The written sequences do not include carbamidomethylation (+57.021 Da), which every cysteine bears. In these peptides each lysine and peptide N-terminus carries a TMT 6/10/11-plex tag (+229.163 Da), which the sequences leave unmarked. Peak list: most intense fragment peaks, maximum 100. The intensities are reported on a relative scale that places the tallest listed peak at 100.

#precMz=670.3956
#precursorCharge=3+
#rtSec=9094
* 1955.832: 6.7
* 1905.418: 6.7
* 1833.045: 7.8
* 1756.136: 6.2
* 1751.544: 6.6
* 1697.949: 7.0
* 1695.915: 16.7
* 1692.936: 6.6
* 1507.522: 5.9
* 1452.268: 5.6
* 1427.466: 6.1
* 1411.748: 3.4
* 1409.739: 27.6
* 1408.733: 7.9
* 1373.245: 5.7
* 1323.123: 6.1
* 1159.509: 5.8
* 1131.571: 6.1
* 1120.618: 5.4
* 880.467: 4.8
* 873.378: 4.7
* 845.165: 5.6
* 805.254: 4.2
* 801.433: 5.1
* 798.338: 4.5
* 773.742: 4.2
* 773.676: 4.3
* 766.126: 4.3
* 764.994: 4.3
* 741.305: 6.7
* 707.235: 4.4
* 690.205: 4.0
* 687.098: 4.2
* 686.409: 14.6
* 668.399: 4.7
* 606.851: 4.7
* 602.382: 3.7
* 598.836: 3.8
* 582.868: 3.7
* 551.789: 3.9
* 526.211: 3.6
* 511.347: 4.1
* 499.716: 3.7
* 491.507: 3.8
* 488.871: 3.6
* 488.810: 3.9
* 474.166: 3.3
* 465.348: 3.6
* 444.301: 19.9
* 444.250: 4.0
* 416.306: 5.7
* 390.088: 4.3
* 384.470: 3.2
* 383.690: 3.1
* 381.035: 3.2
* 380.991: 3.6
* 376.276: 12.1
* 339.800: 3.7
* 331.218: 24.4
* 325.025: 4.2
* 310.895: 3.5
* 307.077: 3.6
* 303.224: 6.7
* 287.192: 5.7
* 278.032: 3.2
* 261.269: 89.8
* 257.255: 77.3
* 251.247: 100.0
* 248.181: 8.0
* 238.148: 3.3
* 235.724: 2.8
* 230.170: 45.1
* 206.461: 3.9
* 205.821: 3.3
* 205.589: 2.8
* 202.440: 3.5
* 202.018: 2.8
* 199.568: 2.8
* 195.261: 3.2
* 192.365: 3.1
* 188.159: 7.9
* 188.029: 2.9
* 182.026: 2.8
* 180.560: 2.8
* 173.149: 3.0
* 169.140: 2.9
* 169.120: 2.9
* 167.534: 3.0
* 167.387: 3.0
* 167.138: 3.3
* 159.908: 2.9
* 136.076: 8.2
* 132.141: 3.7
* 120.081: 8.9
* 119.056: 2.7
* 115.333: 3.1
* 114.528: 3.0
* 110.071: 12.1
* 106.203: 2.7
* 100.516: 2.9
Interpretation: TLPFYKDYFK (0.90)
Mods: only the fixed ones | Monoisotopic mass: 2008.1642 Da | Precursor error: +0.4 ppm | Bond coverage: 5 of 9 | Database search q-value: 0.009 | Protein match: Aminopeptidase (MGAL_10B019629, A0A8B6D196) | Location: 315-324 | Taxon: Mytilus galloprovincialis | Measured neutral mass: 2008.165 Da | Residues the ladder does not order: P3-K6, Y8-F9
Fragment matches:
mz,ion
230.170,whole tag
331.218,b1+
444.301,b2+
686.409,y3+
376.276,y1+
120.081,immonium F
136.076,immonium Y
303.224,a1+
416.306,a2+
801.433,y4+
668.399,y3-H2O+

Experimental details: Sample origin: Mytilus galloprovincialis. The sample: run type: fraction series; material: gills; mixed conditions: control, solvent control (acetone) and TDCPP 10 µg/L at 7 and 28 days; extract: high pH reversed-phase peptide fraction; fraction: fraction 8. Digestion: trypsin. What were the spectra measured on? LTQ Orbitrap Elite.